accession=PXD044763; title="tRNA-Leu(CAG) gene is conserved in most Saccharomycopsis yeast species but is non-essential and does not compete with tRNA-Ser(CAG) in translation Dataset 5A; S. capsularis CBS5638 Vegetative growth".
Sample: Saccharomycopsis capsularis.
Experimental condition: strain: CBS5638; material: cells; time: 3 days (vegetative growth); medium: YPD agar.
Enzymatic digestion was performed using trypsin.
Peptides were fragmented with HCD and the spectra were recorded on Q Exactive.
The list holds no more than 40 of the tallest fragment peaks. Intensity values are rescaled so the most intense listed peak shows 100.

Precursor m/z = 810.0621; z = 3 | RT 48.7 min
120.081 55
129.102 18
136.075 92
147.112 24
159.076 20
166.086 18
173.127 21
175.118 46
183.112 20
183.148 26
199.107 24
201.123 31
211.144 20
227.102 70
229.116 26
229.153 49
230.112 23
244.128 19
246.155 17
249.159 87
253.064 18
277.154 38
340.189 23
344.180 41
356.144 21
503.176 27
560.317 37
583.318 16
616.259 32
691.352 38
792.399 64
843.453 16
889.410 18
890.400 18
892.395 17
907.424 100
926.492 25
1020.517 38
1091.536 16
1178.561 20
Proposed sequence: unknown